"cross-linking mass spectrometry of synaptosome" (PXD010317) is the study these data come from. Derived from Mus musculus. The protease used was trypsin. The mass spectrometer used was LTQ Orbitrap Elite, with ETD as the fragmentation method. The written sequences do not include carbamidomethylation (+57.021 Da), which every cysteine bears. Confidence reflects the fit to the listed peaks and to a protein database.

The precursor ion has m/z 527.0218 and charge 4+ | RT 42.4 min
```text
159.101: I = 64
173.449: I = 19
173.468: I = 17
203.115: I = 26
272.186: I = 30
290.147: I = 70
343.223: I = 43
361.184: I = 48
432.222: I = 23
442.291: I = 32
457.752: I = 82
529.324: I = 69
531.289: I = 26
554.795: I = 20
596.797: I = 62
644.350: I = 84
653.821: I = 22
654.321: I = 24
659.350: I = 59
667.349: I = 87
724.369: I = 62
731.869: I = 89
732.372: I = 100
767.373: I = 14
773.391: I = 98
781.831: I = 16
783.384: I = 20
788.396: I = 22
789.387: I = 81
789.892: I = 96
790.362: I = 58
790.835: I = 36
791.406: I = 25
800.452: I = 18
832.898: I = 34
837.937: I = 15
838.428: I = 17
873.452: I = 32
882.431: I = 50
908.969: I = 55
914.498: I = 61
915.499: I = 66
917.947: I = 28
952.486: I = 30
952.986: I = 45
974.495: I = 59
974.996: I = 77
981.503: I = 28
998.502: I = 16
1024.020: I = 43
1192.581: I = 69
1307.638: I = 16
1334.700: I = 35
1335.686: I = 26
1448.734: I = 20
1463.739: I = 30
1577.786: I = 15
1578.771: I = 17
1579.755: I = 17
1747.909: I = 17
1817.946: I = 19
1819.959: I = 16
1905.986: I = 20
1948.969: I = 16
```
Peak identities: 159.10 (z1); 203.12 (c2); 272.19 (z2); 290.15 (c3); 343.22 (z3); 361.18 (c4); 432.22 (c5); 442.29 (z4); 457.75 (z8²⁺); 529.32 (z5); 531.29 (c6); 554.80 (z10²⁺); 596.80 (c13²⁺); 644.35 (z6); 653.82 (c14²⁺); 654.32 (c14²⁺ isotope); 659.35 (c7); 667.35 (z13²⁺); 724.37 (z14²⁺); 731.87 (c15²⁺); 732.37 (c15²⁺ isotope); 773.39 (c8); 788.40 (z15²⁺); 789.39 (c16²⁺); 789.89 (c16²⁺ isotope); 800.45 (z7); 832.90 (c17²⁺); 837.94 (z16²⁺); 873.45 (z17²⁺); 882.43 (c18²⁺); 908.97 (z18²⁺); 914.50 (z8); 915.50 (z8+H); 917.95 (c19²⁺); 952.49 (z19²⁺); 952.99 (z19²⁺ isotope); 974.50 (c20²⁺); 975.00 (c20²⁺ isotope); 998.50 (c11); 1192.58 (c13); 1334.70 (z13+H); 1448.73 (z14+H); 1817.95 (z18+H)
Possible sequences:
1. QGSAAVQNGPAGHNRDSVALR (near certain)
Chemical formula: C85H141N33O30
Mass error: +2.8 ppm
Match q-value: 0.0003
Protein: Raftlin (Rftn1, Q6A0D4)
Position in protein: 514-534
Species: Mus musculus